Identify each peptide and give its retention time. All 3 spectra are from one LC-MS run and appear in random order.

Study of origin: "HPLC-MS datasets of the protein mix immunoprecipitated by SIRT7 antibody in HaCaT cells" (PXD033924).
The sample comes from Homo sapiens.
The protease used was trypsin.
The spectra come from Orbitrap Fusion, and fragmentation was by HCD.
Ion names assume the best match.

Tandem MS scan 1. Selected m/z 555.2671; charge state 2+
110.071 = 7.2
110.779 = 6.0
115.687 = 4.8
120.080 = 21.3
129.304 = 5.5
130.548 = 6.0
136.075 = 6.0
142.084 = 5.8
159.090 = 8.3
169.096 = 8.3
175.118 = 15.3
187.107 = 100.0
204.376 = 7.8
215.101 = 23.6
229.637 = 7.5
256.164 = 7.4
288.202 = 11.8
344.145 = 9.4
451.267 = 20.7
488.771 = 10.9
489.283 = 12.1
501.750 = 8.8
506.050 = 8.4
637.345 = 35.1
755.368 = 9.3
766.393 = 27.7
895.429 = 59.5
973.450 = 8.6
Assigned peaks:
mz,ion
136.08,imm(Y)
159.09,imm(W)
175.12,y1
187.11,a2
215.10,b2
288.20,y2
344.15,b3
451.27,y3
637.35,y4
766.39,y5
895.43,y6
Top candidate: DVEEWYIR
Conf.: near certain
tR = 64.2 min

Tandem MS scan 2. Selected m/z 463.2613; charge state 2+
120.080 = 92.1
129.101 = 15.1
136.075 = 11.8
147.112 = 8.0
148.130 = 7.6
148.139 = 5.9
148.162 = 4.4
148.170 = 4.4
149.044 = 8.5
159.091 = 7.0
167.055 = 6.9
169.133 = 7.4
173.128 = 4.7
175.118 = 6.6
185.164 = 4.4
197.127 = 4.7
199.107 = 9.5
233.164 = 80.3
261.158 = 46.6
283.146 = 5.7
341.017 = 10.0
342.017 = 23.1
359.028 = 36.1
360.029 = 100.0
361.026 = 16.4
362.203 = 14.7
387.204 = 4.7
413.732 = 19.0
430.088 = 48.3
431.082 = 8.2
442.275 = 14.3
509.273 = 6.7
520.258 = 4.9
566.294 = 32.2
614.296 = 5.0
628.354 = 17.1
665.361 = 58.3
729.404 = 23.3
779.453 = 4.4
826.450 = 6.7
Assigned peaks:
mz,ion
120.08,imm(F)
129.10,y1-H2O
147.11,y1
233.16,a2
261.16,b2
362.20,y3
509.27,y4
566.29,y5
665.36,b6
Top candidate: FLVGFTNK
Conf.: near certain
tR = 50.0 min

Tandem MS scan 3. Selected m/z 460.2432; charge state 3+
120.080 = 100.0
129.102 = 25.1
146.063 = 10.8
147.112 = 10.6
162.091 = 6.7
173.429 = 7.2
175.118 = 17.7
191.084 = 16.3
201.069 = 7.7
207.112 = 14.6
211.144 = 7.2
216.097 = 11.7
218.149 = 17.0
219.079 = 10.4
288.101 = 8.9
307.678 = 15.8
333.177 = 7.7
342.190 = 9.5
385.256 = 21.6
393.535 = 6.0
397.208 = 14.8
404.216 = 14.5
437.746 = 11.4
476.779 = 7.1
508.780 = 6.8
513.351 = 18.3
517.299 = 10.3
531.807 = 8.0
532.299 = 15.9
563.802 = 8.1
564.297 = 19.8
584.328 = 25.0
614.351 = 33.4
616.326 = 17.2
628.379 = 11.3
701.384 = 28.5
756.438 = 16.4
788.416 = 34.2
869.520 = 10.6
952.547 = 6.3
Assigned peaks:
mz,ion
120.08,imm(F)
175.12,y1
207.11,a2
211.14,int(PL)
216.10,int(SQ)
385.26,y3
476.78,y8-CH4SO++
508.78,y8++
513.35,y4
563.80,y9-H2O++
564.30,y9-NH3++
584.33,y10-CH4SO++
616.33,y10++
628.38,y5
756.44,y6
869.52,y7
Top candidate: FSQM[+15.9949]LQDKPLR
Conf.: near certain
Likely co-fragmented peptide: MSSPLADAK/2 at m/z 460.23, with y1 147.11, y2 218.15, b2 219.08, y3 333.18, y4 404.22, y5 517.30, y6 614.35, y7 701.38, y8 788.42
tR = 21.1 min